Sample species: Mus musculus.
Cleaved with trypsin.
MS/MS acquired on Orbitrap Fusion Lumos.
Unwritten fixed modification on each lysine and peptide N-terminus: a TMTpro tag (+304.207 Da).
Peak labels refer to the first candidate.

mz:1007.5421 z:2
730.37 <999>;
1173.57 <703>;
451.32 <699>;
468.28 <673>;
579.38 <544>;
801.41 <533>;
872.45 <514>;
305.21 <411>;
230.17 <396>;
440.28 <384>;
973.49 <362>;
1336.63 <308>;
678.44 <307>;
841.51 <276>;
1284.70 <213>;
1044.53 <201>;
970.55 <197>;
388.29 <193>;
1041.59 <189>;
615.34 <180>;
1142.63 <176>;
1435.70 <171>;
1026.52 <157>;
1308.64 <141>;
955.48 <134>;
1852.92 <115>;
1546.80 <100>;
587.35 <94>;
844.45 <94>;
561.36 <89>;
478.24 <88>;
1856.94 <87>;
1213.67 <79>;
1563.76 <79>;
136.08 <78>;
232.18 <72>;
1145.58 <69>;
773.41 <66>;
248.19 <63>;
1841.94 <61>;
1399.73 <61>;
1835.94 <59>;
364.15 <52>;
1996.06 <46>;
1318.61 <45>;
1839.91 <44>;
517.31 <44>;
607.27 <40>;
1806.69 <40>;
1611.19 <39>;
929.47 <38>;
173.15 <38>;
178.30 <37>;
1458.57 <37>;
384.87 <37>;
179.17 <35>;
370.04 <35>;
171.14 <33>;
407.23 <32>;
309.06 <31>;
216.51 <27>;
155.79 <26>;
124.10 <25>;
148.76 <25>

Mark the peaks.
- y1 +K, 451.32
- y2 +Q, 579.38
- y3 +V, 678.44
- y4 +Y, 841.51
- y5 +E, 970.55
- y6 +A, 1041.59
- y7 +T, 1142.63
- y8 +A, 1213.67
- y9 +A, 1284.70
- y10 +D, 1399.73
- y11 +F, 1546.80
- b1 +Y, 468.28
- b2 +F, 615.34
- b3 +D, 730.37
- b4 +A, 801.41
- b5 +A, 872.45
- b6 +T, 973.49
- b7 +A, 1044.53
- b8 +E, 1173.57
- b9 +Y, 1336.63
- b10 +V, 1435.70
- b11 +Q, 1563.76
- y2-H2O, 561.36
- b6-H2O, 955.48
- b7-H2O, 1026.52
- b9-H2O, 1318.61
- a1, 440.28
- a2, 587.35
- a4, 773.41
- a5, 844.45
- a8, 1145.58
- a9, 1308.64
- int(AEY), 364.15
- Imm-Y, 136.08
- cleaved tag, 305.21

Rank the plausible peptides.
YFDAATAEYVQK, 0.99

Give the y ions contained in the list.
y1, y2, y3, y4, y5, y6, y7, y8, y9, y10 and y11.